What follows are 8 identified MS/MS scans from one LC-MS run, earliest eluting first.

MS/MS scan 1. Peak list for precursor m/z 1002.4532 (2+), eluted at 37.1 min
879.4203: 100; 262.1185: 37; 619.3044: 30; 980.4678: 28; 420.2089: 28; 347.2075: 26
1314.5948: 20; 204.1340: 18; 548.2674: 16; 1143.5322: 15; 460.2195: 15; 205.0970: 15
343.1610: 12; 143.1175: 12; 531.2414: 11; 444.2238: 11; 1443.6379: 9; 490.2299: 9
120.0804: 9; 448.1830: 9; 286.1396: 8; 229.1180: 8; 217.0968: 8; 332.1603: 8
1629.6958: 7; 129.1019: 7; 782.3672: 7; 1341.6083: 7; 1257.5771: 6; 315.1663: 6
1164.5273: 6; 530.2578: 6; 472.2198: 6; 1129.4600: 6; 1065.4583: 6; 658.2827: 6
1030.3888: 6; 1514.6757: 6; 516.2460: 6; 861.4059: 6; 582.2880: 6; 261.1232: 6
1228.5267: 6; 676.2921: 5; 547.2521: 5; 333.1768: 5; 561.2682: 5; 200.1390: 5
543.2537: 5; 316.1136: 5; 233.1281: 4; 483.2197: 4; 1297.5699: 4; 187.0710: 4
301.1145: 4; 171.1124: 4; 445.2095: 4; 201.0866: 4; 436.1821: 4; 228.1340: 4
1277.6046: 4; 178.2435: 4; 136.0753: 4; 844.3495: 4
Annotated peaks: 204.1340 y2; 333.1768 y3; 420.2089 y4; 548.2674 y5; 619.3044 y6; 782.3672 y7; 879.4203 y8; 980.4678 y9; 1143.5322 y10; 1257.5771 y11; 1314.5948 y12; 1443.6379 y13; 1514.6757 y14; 1629.6958 y15; 205.0970 b2; 262.1185 b3; 490.2299 b5; 561.2682 b6; 129.1019 y1-18; 315.1663 y3-18; 530.2578 y5-18; 531.2414 y5-17; 861.4059 y8-18; 1297.5699 y12-17; 472.2198 b5-18; 543.2537 b6-18; 844.3495 b9-17; 143.1175 GI-28 internal; 171.1124 GI internal; 187.0710 DA internal; 201.0866 AE internal; 228.1340 GGI internal; 229.1180 ID internal; 233.1281 PY-28 internal; 261.1232 PY internal; 286.1396 GID internal; 301.1145 EGN internal; 316.1136 DAE internal; 332.1603 PYA internal; 343.1610 GGID internal; 436.1821 GNYT internal; 460.2195 PYAQ internal; 547.2521 PYAQS internal; 676.2921 PYAQSE internal; 120.0804 Imm-F; 136.0753 Imm-Y
Candidate peptides:
- FGGIDAEGNYTPYAQSEGK (prob. 99%)
Precursor mass error: +0.5 ppm
Order taken from the database: F1-G2, G18-K19

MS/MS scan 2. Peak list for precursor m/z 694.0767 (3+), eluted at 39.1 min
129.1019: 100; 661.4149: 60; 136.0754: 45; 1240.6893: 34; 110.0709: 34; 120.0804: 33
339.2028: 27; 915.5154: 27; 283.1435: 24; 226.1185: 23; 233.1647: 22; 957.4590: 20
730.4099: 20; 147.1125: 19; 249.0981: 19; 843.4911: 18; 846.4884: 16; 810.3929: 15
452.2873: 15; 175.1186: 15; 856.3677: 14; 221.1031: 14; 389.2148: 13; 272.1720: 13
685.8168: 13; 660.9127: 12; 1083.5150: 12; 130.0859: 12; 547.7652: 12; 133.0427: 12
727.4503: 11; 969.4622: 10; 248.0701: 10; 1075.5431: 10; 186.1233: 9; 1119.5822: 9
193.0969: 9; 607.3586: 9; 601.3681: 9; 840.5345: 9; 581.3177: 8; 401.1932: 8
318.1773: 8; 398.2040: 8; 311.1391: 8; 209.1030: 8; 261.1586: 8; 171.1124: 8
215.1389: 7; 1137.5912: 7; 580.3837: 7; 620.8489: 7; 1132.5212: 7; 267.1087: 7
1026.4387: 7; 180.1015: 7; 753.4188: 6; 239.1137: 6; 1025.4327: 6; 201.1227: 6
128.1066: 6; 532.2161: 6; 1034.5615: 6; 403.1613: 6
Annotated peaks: 147.1125 y1; 318.1773 y3; 389.2148 y4; 601.3681 y6; 730.4099 y7; 843.4911 y8; 1240.6893 y12; 620.8489 y12(2+); 846.4884 y16(2+); 607.3586 y17(3+); 261.1586 b2; 727.4503 b6; 840.5345 b7; 129.1019 y1-18; 130.0859 y1-17; 186.1233 b3-18(2+); 233.1647 a2; 339.2028 PQI internal; 398.2040 PDGK internal; 452.2873 PQIL internal; 120.0804 Imm-F
Candidate peptides:
- FIKPQILPDGKIEIVAGNK (prob. 99%)
Precursor mass error: -0.5 ppm
From protein: DNA polymerase III subunit gamma/tau (dnaX, A0A2M8TRD9)
Protein positions: 506-524
Order taken from the database: F1-I2, P4-I6, P8-K11, I14-V15, G17-N18

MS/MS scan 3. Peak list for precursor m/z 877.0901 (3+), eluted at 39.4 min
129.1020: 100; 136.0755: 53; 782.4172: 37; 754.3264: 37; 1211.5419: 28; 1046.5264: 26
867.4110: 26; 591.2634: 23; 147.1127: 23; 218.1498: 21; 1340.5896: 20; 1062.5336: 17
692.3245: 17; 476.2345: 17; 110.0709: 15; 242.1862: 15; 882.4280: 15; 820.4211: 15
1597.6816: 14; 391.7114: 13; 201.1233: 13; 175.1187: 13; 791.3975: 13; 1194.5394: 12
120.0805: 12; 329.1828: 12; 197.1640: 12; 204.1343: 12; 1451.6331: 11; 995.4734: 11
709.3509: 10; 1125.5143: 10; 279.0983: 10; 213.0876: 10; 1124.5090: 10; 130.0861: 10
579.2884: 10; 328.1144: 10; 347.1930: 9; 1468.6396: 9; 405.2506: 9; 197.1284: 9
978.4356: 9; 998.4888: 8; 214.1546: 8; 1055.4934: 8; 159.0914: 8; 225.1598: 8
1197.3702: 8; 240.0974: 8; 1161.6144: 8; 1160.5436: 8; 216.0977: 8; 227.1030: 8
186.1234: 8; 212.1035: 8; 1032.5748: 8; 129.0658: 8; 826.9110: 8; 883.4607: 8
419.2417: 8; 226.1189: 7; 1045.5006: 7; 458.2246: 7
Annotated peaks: 147.1127 y1; 218.1498 y2; 347.1930 y3; 476.2345 y4; 591.2634 y5; 754.3264 y6; 867.4110 y7; 995.4734 y8; 1124.5090 y9; 1211.5419 y10; 1340.5896 y11; 1468.6396 y12; 1597.6816 y13; 1055.4934 y18(2+); 1194.5394 y20(2+); 242.1862 b2; 405.2506 b3; 692.3245 b6; 820.4211 b7; 1032.5748 b9; 1161.6144 b10; 129.1020 y1-18; 130.0861 y1-17; 201.1233 y2-17; 329.1828 y3-18; 458.2246 y4-18; 978.4356 y8-17; 1451.6331 y12-17; 225.1598 b2-17; 186.1234 GK internal; 279.0983 YD internal; 136.0755 Imm-Y; 1125.5143 y9 M+1
Candidate peptides:
- KLYDDGKLVEQESEQLYDEEAK (prob. 99%)
Precursor mass error: +1.6 ppm
From protein: Methionine--tRNA ligase (metG, A0A2M8TIC0)
Protein positions: 115-136
Order taken from the database: K1-L2, D5-G6, L8-V9

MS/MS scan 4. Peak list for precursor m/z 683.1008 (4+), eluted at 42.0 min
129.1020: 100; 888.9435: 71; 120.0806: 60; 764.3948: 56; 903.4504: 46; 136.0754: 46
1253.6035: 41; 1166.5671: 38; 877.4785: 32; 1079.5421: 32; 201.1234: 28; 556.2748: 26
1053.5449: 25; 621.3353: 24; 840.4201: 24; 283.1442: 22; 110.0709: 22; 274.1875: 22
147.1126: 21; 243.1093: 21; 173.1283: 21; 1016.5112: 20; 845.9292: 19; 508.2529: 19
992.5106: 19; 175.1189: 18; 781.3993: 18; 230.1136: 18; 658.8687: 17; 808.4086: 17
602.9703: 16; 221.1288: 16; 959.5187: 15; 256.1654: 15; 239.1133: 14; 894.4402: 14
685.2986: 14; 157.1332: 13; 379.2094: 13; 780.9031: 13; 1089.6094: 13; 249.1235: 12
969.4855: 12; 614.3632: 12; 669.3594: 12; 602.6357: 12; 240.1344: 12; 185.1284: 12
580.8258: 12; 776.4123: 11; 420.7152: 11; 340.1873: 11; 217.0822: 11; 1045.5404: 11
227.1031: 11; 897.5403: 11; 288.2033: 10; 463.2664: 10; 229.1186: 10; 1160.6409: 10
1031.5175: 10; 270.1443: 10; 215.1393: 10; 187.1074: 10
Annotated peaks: 147.1126 y1; 1089.6094 y9; 1160.6409 y10; 580.8258 y10(2+); 658.8687 y12(2+); 780.9031 y14(2+); 888.9435 y16(2+); 243.1093 b2; 556.2748 b5; 669.3594 b6; 840.4201 b8; 129.1020 y1-18; 110.0709 Imm-H; 136.0754 Imm-Y; 781.3993 y14(2+) M+1
Candidate peptides:
- NQVDVINGISEEDGVAHYLNSSLKK (prob. 90%)
Precursor mass error: +2.7 ppm
Order taken from the database: N1-Q2, V3-V5, N7-G8, S10-E11, E12-D13, G14-V15, H17-K24

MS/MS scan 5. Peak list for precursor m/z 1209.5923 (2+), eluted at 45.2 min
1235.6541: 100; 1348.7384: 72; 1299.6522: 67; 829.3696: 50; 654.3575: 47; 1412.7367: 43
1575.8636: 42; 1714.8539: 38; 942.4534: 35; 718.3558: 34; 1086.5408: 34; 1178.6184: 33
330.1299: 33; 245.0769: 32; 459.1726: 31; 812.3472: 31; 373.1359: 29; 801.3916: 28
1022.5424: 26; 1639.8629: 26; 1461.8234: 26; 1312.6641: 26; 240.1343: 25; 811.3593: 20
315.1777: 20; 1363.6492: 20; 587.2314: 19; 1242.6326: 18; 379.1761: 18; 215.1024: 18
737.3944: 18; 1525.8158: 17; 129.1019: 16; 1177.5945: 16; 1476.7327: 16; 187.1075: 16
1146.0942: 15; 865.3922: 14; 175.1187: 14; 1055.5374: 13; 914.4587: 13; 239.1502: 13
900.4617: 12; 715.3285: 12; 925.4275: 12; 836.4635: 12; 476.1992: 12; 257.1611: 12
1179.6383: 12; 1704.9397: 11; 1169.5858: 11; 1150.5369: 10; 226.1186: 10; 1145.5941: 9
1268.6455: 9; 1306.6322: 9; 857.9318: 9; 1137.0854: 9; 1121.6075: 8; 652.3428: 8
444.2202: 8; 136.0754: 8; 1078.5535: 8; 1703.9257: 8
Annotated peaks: 175.1187 y1; 379.1761 y3; 718.3558 y6; 865.3922 y7; 1150.5369 y9; 1306.6322 y11; 1363.6492 y12; 1476.7327 y13; 215.1024 b2; 330.1299 b3; 459.1726 b4; 587.2314 b5; 715.3285 b6; 829.3696 b7; 942.4534 b8; 1055.5374 b9; 1169.5858 b11; 1268.6455 b12; 315.1777 y3-64; 444.2202 y4-64; 654.3575 y6-64; 801.3916 y7-64; 900.4617 y8-64; 1086.5408 y9-64; 1242.6326 y11-64; 1299.6522 y12-64; 1412.7367 y13-64; 1525.8158 y14-64; 1639.8629 y15-64; 811.3593 b7-18; 812.3472 b7-17; 925.4275 b8-17; 187.1075 a2; 914.4587 a8; 1177.5945 parent-64(2+); 373.1359 DEQ internal
Candidate peptides:
- DVDEQKNIIGGVWVM(ox)PIEGM(ox)R (prob. 99%)
Precursor mass error: -0.8 ppm
Order taken from the database: D1-V2, W13-V14, P16-E18, G19-M20

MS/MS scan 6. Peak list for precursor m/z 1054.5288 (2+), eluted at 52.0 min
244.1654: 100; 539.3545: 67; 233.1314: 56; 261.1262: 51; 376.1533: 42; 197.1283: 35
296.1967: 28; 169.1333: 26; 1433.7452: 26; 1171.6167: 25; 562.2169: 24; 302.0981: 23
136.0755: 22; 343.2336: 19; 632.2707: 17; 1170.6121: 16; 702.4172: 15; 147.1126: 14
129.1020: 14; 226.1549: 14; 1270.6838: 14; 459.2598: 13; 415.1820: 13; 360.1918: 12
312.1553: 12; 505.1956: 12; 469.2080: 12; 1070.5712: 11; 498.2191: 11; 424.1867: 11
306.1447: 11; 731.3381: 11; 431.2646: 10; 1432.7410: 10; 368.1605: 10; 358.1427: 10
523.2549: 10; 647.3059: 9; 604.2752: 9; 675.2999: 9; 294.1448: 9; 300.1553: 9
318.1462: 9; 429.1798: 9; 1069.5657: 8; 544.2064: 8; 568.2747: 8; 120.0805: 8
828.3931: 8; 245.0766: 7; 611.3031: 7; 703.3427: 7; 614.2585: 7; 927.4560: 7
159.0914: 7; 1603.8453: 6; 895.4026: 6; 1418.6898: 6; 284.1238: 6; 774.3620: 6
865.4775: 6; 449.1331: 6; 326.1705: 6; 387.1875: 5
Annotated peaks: 147.1126 y1; 244.1654 y2; 343.2336 y3; 539.3545 y5; 702.4172 y6; 865.4775 y7; 1069.5657 y9; 1170.6121 y10; 1432.7410 y12; 261.1262 b2; 376.1533 b3; 505.1956 b4; 562.2169 b5; 675.2999 b6; 129.1020 y1-18; 226.1549 y2-18; 197.1283 b2-64; 312.1553 b3-64; 358.1427 b3-18; 498.2191 b5-64; 544.2064 b5-18; 611.3031 b6-64; 774.3620 b7-64; 233.1314 a2; 647.3059 a6; 245.0766 DE internal; 296.1967 PVV internal; 300.1553 EGI internal; 302.0981 DEG internal; 306.1447 TGF internal; 360.1918 YPV internal; 368.1605 GFY internal; 415.1820 LDEG internal; 424.1867 YYP internal; 459.2598 YPVV internal; 469.2080 TGFY internal; 523.2549 YYPV internal; 120.0805 Imm-F; 136.0755 Imm-Y; 1070.5712 y9 M+1; 1171.6167 y10 M+1; 1433.7452 y12 M+1
Candidate peptides:
- M(ox)LDEGIYVTGFYYPVVPK isolated at M+1 (prob. 90%)
Order taken from the database: M1-L2, Y7-V8, G10-F11, P14-V15

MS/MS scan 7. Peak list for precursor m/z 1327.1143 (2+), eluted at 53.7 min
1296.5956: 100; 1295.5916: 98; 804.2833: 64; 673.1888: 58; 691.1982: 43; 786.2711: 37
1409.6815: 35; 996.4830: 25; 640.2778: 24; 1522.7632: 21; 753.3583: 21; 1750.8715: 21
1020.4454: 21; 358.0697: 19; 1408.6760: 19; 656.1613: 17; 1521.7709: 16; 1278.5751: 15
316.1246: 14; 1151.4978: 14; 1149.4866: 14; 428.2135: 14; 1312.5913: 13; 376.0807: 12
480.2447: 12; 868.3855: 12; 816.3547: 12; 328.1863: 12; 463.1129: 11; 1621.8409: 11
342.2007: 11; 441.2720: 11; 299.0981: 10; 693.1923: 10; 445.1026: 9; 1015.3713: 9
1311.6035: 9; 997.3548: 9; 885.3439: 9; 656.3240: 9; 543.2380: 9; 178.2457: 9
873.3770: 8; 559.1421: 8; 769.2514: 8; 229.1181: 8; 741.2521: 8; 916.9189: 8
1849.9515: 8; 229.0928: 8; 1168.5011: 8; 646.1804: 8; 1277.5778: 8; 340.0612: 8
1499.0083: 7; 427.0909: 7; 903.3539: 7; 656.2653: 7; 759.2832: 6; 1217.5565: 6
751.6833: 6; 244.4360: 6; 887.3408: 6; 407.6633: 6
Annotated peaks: 480.2447 y4; 640.2778 y5; 753.3583 y6; 868.3855 y7; 996.4830 y8; 1295.5916 y11; 1408.6760 y12; 1521.7709 y13; 1277.5778 y11-18; 1278.5751 y11-17; 316.1246 SNN internal; 328.1863 VEV internal; 342.2007 IVE internal; 428.2135 PSDK internal; 441.2720 IVEV internal; 543.2380 PSDKD internal; 656.3240 PSDKDL internal; 1296.5956 y11 M+1; 1522.7632 y13 M+1
Candidate peptides:
- C(cam)SESNNIVEVIIPSDKDLC(cam)GFEK (prob. 90%)
Precursor mass error: -10.2 ppm
From protein: DNA topoisomerase II (CTI16_01400, A0A2G8I2W5)
Protein positions: 10-32
Order taken from the database: C1-V10, P13-D15, G20-K23

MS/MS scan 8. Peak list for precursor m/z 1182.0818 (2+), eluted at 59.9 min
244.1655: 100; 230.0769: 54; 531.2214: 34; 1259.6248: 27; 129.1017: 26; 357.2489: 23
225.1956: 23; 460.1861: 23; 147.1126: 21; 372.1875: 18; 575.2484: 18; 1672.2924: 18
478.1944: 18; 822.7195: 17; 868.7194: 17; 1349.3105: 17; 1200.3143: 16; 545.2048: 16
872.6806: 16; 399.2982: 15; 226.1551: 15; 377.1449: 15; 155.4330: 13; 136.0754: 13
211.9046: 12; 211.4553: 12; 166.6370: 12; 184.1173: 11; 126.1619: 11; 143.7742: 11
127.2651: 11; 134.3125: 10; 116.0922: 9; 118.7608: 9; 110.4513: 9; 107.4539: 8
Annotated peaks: 147.1126 y1; 244.1655 y2; 357.2489 y3; 1259.6248 y11; 230.0769 b2; 377.1449 b3; 478.1944 b4; 129.1017 y1-18; 226.1551 y2-18; 460.1861 b4-18; 531.2214 b5-18; 372.1875 NSAV internal; 136.0754 Imm-Y
Candidate peptides:
- DNFTAALNSAVFSDGSFVYIPK (prob. 90%)
Precursor mass error: +0.4 ppm
Order taken from the database: D1-N2, A5-V11, F12-Y19

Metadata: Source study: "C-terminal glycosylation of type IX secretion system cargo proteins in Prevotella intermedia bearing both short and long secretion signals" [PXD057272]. Sample: Prevotella intermedia ATCC 25611 = DSM 20706. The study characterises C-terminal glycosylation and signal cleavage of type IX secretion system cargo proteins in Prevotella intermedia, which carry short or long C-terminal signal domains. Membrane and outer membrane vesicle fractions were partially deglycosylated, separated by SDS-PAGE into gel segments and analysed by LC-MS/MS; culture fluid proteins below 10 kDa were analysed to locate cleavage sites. The sample: strain: ATCC 25611; medium: brain-heart infusion and tryptic soy broth with hemin, vitamin K and cysteine; time: 24 h growth. Proteolysis: trypsin. The spectra were recorded on Orbitrap Fusion Lumos.